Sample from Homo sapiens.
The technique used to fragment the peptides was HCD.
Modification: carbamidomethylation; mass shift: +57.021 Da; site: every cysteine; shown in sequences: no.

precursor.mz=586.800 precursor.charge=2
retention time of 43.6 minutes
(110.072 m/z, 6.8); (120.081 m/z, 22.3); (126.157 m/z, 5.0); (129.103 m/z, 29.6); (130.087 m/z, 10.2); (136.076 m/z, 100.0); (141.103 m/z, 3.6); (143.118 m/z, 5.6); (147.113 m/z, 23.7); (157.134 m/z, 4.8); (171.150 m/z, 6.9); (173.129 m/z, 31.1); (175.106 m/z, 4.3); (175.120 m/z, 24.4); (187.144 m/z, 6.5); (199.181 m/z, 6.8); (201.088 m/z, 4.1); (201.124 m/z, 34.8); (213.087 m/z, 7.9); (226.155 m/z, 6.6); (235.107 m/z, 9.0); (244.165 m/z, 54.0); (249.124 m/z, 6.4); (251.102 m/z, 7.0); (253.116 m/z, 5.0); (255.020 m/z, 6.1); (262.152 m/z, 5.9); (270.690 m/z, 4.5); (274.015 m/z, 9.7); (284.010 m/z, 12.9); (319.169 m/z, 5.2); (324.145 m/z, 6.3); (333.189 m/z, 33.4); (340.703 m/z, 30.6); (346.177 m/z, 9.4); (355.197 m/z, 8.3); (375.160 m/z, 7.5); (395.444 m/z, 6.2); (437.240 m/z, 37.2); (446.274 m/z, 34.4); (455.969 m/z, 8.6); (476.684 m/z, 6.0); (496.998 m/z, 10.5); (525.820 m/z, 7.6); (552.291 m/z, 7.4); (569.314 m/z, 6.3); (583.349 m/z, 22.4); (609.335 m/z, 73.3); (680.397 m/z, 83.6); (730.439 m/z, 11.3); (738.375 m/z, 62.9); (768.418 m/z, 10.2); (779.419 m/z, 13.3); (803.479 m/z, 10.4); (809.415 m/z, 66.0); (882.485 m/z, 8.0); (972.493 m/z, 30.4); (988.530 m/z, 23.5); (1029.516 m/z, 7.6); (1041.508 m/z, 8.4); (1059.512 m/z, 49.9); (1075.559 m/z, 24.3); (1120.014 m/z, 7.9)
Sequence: ISYAEYIASR (confident)
PTMs: none; Formula: C53H81N13O17; Monoisotopic mass: 1171.5873 Da; Intensity explained: 49%; Precursor neutral mass: 1171.585 Da; Stretches of unproven order: none
Peak labels: imm Y at 136.076, a_2 at 173.129, y_1 at 175.120, AE internal at 201.088, b_2 at 201.124, YA internal at 235.107, SY internal at 251.102, y_2 at 262.152, y_3 at 333.189, b_3-H2O at 346.177, y_4 at 446.274, y_5 at 609.335, y_6 at 738.375, y_7 at 809.415, y_8 at 972.493, y_9-H2O at 1041.508, y_9 at 1059.512